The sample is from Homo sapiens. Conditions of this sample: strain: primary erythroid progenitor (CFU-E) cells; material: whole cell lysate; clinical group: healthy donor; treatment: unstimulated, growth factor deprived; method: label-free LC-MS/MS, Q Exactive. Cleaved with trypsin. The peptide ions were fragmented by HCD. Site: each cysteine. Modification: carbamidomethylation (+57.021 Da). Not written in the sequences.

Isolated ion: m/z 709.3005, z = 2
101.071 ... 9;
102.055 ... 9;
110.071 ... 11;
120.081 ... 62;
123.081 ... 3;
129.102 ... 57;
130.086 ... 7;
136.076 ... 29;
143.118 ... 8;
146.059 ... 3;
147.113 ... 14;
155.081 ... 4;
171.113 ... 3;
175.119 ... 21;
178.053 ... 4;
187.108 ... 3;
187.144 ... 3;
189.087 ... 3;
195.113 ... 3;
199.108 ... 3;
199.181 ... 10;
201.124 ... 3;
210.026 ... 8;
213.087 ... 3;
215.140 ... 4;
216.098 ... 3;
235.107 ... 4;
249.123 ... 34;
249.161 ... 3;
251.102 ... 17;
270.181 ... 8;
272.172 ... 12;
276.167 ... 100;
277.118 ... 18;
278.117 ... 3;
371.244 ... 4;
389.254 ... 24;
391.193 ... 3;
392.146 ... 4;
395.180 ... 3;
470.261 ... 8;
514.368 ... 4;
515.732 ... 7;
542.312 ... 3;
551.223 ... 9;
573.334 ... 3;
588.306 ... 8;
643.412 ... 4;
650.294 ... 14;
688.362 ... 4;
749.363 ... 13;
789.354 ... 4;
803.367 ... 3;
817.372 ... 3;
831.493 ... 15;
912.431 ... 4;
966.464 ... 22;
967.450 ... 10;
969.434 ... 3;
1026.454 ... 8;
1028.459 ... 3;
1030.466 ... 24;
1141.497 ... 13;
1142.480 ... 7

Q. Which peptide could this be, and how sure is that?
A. FEDGGYVVCN(deam)TR (0.90)

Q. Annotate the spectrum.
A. 102.055: immonium E, 120.081: immonium F, 136.076: immonium Y, 175.119: y1, 249.123: a2, 276.167: y2, 277.118: b2, 391.193: y3, 392.146: b3, 551.223: y4, 650.294: y5, 749.363: y6, 912.431: y7, 969.434: y8, 1026.454: y9, 1141.497: y10

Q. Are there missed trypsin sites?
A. Missed cleavages: none.

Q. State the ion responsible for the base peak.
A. What appears at m/z 276.167 is y2, namely the last 2 residues (TR), charge 1+.

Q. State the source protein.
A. Galectin-9B (LGALS9B, Q3B8N2), residues 66 to 77 (not unique: other genes encoding it, 2).

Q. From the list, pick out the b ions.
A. b2 and b3.